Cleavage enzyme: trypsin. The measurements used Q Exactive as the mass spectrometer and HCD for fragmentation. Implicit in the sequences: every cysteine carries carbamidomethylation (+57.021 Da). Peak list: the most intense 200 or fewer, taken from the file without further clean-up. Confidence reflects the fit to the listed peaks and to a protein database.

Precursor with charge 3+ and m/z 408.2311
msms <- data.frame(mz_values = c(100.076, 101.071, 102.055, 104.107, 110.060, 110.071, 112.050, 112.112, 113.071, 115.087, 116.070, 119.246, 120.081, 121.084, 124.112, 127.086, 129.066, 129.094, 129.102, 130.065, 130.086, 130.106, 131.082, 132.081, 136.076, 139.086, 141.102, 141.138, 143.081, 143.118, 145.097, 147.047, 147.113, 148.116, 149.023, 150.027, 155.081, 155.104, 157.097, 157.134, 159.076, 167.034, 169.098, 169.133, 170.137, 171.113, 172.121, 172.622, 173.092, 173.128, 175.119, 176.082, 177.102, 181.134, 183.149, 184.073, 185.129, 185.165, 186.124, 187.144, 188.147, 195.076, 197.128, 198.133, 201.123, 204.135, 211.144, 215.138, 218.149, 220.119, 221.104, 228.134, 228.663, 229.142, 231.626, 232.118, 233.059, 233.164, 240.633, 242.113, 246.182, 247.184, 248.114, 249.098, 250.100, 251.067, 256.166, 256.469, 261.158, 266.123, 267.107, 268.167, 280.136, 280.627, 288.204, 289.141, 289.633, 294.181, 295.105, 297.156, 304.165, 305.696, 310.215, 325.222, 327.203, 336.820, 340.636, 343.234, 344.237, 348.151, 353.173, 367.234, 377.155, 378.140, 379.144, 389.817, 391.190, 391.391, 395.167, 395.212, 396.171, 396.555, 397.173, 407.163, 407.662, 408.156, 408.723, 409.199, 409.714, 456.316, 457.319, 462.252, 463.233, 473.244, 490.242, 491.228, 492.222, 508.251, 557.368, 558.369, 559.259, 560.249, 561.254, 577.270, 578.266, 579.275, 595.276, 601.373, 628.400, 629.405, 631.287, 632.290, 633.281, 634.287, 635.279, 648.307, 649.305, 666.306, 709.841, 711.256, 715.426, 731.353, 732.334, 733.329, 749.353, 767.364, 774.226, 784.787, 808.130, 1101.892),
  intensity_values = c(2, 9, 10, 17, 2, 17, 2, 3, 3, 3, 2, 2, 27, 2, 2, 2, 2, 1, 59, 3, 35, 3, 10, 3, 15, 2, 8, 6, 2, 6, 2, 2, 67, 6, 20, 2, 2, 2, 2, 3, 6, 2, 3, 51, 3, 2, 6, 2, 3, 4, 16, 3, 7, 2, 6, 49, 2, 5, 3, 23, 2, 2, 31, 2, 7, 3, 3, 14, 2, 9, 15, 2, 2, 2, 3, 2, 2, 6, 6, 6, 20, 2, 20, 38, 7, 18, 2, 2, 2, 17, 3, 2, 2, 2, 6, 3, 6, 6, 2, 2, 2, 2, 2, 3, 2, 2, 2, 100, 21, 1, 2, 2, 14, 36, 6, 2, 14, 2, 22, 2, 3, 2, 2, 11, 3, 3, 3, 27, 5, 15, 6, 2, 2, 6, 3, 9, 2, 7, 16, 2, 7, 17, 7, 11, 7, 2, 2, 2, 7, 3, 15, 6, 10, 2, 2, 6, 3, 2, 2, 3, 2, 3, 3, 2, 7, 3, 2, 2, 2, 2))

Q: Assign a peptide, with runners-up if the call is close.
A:
  QHELSATLPVK [very strong]

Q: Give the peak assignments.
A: a1 = 101.071 | imm. E = 102.055 | imm. H = 110.071 | y1-H2O = 129.102 | y1-NH3 = 130.086 | y1-H2O 13C = 130.106 | SA-CO internal = 131.082 | AT-CO internal = 145.097 | y1 = 147.113 | y1 13C = 148.116 | AT-H2O internal = 155.081 | SA internal = 159.076 | PV-CO internal = 169.133 | PV-CO internal 13C = 170.137 | y3^2+ = 172.121 | y3^2+ 13C = 172.622 | AT internal = 173.092 | LS-CO internal = 173.128 | LP-CO internal = 183.149 | TL-CO internal = 187.144 | TL-CO internal 13C = 188.147 | PV internal = 197.128 | PV internal 13C = 198.133 | LS internal = 201.123 | LP internal = 211.144 | TL internal = 215.138 | y4^2+ = 228.663 | y2 = 246.182 | y2 13C = 247.184 | b2-H2O = 248.114 | b2-NH3 = 249.098 | b2-NH3 13C = 250.100 | b2 = 266.123 | HE internal = 267.107 | b5-H2O^2+ = 289.141 | b5-NH3^2+ = 289.633 | y6-H2O^2+ = 305.696 | LPV internal = 310.215 | y3-H2O = 325.222 | y3 = 343.234 | y3 13C = 344.237 | b3-H2O = 377.155 | b3-NH3 = 378.140 | b3-NH3 13C = 379.144 | b3 = 395.167 | b3 13C = 396.171 | y4 = 456.316 | y4 13C = 457.319 | b4-H2O = 490.242 | b4-NH3 = 491.228 | b4 = 508.251 | y5 = 557.368 | y5 13C = 558.369 | b5-H2O = 577.270 | b5 = 595.276 | y6 = 628.400 | y6 13C = 629.405 | b6-H2O = 648.307 | b6-H2O 13C = 649.305 | y7 = 715.426 | b7-H2O = 749.353 | b7 = 767.364